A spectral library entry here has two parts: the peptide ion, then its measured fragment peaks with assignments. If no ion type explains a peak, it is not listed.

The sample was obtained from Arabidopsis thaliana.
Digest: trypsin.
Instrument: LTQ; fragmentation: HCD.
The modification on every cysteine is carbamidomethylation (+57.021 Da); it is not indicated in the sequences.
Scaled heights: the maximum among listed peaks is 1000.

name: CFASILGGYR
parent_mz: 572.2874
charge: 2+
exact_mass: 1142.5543
Mz: [280.111,120.081,836.461,136.075,765.425,175.119,565.308,308.106,452.224,379.143,133.043,678.393,448.163,983.530,338.180,158.092,435.197]
y: [1000,926,690,446,416,338,333,318,269,264,227,141,107,83,75,59,50]
assignment: ["a2","immonium F","y8","immonium Y","y7","y1","y5","b2","y4","b3","a1","y6","b4-18","y9","y2","y1-17","y4-17"]
Estimated probability: 0.99

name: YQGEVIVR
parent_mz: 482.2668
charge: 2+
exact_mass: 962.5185
Mz: [136.075,672.403,175.119,783.433,292.128,486.338,101.071,391.728,275.101,800.460,387.269,274.186,102.055,286.138,615.382,158.091,399.223,257.159]
y: [1000,600,245,136,131,99,92,88,85,75,64,51,49,37,31,27,23,23]
assignment: ["immonium Y","y6","y1","y7-17","b2","y4","immonium Q","y7-18^2","b2-17","y7","y3","y2","immonium E","internal-GEV","y5","y1-17","internal-GEVI","y2-17"]
Estimated probability: 0.99